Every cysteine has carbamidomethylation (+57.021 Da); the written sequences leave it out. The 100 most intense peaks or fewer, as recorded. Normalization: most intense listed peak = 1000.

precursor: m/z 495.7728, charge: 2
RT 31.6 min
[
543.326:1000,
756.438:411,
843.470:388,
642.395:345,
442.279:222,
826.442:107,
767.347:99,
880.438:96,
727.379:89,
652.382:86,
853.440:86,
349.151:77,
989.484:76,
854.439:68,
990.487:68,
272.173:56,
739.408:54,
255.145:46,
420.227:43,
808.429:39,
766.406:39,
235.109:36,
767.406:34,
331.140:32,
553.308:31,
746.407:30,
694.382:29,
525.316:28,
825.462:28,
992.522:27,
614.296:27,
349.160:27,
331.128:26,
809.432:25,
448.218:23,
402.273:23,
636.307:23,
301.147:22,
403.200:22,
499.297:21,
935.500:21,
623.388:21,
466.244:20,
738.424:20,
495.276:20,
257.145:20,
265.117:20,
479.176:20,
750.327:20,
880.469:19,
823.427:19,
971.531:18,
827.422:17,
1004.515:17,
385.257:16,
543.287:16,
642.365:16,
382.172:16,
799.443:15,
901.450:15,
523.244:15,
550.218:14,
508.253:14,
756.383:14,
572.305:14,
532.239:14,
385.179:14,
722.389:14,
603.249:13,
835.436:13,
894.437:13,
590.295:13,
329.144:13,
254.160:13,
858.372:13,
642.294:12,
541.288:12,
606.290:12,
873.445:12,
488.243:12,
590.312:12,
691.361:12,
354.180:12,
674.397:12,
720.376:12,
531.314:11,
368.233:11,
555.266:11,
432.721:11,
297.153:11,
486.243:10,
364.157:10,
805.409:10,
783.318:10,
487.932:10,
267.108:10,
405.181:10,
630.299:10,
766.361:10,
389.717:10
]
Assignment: FSNVTGIPR (confidence 99%)
Cleavages seen: 7 of 8
Interpreted peaks: 235.109 -> b2; 254.160 -> y2-H2O; 255.145 -> y2-NH3; 272.173 -> y2; 331.140 -> b3-H2O; 349.151 -> b3; 368.233 -> y3-NH3; 385.257 -> y3; 420.227 -> a4; 442.279 -> y4; 448.218 -> b4; 525.316 -> y5-H2O; 532.239 -> b5-NH3; 543.326 -> y5; 606.290 -> b6; 642.395 -> y6; 738.424 -> y7-H2O; 739.408 -> y7-NH3; 756.438 -> y7; 825.462 -> y8-H2O; 826.442 -> y8-NH3; 843.470 -> y8

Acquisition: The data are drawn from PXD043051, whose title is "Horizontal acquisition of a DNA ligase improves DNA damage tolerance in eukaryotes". The sample material stems from Adineta vaga. Sample conditions: material: whole animal soluble protein extract. Proteolysis: trypsin. Instrument = timsTOF Pro.